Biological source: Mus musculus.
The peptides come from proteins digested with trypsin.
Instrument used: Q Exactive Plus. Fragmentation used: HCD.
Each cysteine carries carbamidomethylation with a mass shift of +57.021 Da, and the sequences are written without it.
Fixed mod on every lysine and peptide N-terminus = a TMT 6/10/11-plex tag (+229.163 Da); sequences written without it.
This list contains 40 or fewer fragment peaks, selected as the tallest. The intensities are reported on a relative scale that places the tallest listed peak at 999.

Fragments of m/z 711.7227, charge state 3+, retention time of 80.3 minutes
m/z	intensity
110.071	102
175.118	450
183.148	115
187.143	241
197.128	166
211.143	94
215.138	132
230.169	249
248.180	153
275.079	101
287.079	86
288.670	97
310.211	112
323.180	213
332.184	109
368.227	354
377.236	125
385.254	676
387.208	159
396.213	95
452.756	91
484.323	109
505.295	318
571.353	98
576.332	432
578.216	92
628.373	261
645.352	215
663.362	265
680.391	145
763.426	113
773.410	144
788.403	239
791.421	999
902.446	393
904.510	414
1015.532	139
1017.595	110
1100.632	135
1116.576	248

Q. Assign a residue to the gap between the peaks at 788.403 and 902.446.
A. The difference is 114.043, which corresponds to asparagine (N), residue mass 114.043.

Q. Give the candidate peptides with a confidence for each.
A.
  FQASQLLTLNCGSVPLR (0.99)

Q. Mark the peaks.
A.
175.12 y1
183.15 int PL-CO
187.14 int LT-CO
197.13 int VP
211.14 int PL
215.14 int LT
230.17 cleaved tag
275.08 int NC
310.21 int VPL
368.23 y3-NH3
377.24 b1
385.25 y3
484.32 y4
505.30 b2
571.35 y5
576.33 b3
628.37 y6
645.35 b4-H2O
663.36 b4
763.43 a5
773.41 b5-H2O
788.40 y7
791.42 b5
902.45 y8
904.51 b6
1015.53 y9
1017.60 b7
1100.63 b8-H2O
1116.58 y10

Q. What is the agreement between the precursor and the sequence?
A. Calculation gives m/z 711.7278, hence an error of -7.1 ppm.

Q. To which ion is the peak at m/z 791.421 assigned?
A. The ion b5 accounts for m/z 791.421: the first 5 residues (FQASQ), charge 1+.